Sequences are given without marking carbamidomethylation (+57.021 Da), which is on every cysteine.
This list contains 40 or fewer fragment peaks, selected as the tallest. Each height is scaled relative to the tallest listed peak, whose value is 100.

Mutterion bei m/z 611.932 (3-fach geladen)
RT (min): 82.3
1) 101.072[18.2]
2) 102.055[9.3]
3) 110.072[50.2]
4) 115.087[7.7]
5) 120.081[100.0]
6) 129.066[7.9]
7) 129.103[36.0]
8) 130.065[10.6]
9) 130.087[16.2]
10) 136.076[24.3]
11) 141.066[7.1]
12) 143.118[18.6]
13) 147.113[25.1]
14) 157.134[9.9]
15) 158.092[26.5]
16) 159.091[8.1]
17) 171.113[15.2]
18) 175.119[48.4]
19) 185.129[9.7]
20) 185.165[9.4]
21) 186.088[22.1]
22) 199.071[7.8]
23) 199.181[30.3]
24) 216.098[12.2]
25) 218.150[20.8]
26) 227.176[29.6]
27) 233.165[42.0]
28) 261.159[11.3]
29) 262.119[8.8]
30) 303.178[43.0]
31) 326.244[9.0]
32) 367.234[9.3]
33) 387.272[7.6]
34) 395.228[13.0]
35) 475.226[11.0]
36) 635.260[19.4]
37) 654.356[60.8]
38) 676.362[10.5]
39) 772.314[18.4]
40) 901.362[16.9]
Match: IFNADGSEVEHCGN(deam)GAR
Estimated confidence: fairly high, 90%
Alternative assignments: n/a
PTMs: deamidation on N14
Chemical formula: C74H112N24O29S
Matched intensity: 53%
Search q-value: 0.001
Protein's organism: Bordetella bronchiseptica
Fragment assignments: 175.12 is y1; 303.18 is y3; 475.23 is y5; 635.26 is y6; 772.31 is y7; 901.36 is y8; 261.16 is b2; 158.09 is y1-NH3; 233.17 is a2; 101.07 is GA-CO internal; 129.07 is GA internal; 186.09 is NA internal; 262.12 is FN internal; 102.06 is imm E; 110.07 is imm H; 120.08 is imm F

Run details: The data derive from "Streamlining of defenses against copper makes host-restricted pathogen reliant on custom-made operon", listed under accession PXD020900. The analysed material came from Bordetella bronchiseptica. Conditions of this sample: material: cells; medium: Stainer-Scholte medium. Peptides were generated by digestion with trypsin. The mass spectrometer used for acquisition was Q Exactive.